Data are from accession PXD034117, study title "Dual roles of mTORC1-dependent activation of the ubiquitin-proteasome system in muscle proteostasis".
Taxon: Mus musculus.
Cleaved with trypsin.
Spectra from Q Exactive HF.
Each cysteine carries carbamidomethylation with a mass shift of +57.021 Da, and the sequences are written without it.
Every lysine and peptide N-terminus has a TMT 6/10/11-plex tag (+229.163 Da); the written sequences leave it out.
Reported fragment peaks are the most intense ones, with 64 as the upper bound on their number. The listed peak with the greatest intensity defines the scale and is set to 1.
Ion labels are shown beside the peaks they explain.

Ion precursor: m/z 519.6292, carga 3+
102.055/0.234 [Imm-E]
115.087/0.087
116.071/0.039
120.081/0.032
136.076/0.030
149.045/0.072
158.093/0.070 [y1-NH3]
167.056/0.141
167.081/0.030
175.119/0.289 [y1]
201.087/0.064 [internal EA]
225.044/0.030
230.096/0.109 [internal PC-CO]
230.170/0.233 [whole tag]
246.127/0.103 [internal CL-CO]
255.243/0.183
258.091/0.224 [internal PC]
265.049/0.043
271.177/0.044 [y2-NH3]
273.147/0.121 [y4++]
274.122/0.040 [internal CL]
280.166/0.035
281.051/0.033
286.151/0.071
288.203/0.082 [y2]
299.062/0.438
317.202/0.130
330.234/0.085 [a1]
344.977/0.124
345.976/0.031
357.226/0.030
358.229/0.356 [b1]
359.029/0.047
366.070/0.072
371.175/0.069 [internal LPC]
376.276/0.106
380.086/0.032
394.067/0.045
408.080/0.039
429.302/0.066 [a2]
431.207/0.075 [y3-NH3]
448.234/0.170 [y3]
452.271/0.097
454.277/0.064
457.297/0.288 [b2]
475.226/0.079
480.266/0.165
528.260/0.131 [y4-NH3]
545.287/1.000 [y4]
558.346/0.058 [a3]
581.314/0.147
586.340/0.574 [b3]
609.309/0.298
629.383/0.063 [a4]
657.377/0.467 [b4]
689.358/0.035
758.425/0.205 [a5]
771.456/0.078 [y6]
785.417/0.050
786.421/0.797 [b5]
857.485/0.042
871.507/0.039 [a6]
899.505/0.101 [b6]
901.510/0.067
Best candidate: QVEAELLPCLR
Chance of being right: 99%
PTMs: only the fixed ones
Elemental formula: C65[13C]4H118N17[15N]O20S
Calculated mass: 1555.8595 Da
Error: +4.0 ppm
Explained intensity: 68%
Cleavages seen: 10 of 10
Protein match: Aflatoxin B1 aldehyde reductase member 2 (Akr7a2, Q8CG76)
Measured neutral mass: 1555.866 Da
Order not shown by the fragments: none